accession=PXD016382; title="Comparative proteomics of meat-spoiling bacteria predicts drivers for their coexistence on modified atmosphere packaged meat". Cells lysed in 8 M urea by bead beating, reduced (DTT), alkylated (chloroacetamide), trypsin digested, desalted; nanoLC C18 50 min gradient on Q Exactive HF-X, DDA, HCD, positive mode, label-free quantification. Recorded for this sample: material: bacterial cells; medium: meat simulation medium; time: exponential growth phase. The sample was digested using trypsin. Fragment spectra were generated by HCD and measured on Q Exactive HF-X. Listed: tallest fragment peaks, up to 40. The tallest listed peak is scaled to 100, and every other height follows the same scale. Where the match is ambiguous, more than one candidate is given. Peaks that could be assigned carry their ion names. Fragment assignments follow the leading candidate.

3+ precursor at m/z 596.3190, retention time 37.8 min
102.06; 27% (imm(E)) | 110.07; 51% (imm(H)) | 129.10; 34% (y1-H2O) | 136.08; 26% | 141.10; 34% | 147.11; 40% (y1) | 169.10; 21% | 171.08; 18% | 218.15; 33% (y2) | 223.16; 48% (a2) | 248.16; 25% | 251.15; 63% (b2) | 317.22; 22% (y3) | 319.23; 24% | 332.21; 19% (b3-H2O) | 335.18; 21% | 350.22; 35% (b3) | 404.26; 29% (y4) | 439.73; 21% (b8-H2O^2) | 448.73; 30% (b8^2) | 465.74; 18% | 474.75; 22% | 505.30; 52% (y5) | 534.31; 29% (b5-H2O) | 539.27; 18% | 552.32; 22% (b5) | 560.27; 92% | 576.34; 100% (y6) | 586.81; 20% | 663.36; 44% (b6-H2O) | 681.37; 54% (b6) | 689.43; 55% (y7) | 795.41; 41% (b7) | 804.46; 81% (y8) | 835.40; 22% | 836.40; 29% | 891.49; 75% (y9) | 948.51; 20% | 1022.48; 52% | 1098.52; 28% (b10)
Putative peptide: HIVTTENTSDLATSVAK
Assignment confidence: 99%
Modifications: none
Theoretical neutral mass: 1785.9109 Da
Explained intensity: 69%
Cleavages seen: 14 of 16
Measured neutral mass: 1785.935 Da